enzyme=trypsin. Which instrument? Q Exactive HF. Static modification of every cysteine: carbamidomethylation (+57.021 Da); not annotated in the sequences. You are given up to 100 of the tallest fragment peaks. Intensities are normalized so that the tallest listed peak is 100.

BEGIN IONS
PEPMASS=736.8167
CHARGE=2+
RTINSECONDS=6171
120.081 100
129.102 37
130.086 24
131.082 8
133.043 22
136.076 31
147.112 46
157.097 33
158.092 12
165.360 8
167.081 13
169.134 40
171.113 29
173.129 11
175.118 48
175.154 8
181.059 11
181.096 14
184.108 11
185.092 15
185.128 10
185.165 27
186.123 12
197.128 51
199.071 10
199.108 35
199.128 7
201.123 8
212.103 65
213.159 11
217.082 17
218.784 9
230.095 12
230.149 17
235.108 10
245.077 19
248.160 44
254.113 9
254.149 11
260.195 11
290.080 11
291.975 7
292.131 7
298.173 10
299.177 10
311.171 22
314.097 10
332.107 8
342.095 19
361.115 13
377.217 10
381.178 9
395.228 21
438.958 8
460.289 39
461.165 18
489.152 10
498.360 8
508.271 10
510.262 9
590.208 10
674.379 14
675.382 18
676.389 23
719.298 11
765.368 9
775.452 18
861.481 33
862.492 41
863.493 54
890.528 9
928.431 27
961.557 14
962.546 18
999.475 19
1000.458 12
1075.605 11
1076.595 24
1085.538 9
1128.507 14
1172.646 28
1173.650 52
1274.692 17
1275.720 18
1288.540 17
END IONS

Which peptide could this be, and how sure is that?
SPCEAYQEWFR
Certainty: firm

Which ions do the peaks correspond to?
175.118: y1; 508.271: y3; 765.368: y5; 928.431: y6; 999.475: y7; 1128.507: y8; 1288.540: y9; 185.092: b2; 158.092: y1-NH3; 167.081: b2-H2O; 157.097: a2; 361.115: internal CEA; 120.081: Imm-F; 133.043: Imm-C(cam); 136.076: Imm-Y

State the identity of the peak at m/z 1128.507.
m/z 1128.507 is assigned as y8, that is, the last 8 residues (EAYQEWFR), charge 1+.

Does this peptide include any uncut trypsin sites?
It has none.